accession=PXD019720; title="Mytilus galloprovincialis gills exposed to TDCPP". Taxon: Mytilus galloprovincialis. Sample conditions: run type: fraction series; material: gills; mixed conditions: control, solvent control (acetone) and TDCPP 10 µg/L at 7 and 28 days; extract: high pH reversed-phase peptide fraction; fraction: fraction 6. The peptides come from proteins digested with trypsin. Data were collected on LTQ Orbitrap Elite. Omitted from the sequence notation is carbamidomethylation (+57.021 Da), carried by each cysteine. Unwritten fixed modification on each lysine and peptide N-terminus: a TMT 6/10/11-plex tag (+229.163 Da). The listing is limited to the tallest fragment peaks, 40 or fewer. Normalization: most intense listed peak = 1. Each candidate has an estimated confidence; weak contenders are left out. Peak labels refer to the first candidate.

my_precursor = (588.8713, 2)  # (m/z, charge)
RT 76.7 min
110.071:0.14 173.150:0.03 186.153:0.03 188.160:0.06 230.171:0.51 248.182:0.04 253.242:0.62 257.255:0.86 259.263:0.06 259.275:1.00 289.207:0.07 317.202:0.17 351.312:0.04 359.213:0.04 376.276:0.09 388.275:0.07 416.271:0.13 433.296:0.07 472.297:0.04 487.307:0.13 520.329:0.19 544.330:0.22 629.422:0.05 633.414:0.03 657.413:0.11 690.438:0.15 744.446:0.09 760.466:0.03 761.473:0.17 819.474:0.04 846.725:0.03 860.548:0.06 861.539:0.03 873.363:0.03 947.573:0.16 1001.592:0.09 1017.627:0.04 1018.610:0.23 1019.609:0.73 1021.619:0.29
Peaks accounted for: y1 (376.276); y2 (433.296); y3 (520.329); y4 (633.414); y5 (690.438); y6 (761.473); y7 (860.548); b1 (317.202); b2 (416.271); b3 (487.307); b4 (544.330); b5 (657.413); b6 (744.446); a1 (289.207); a2 (388.275); a5 (629.422); tag ion (230.171)
Assignment: SVAGISGK - almost certain
Monoisotopic mass: 1175.7280 Da | Error: +0.1 ppm | Explained intensity: 33% | Bond coverage: 7 of 7 | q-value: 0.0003 | Source protein: ER lumen protein-retaining receptor (MGAL_10B063165, A0A8B6E1N7) | Protein positions: 28-35 | Protein's organism: Mytilus galloprovincialis | Observed mass: 1175.728 Da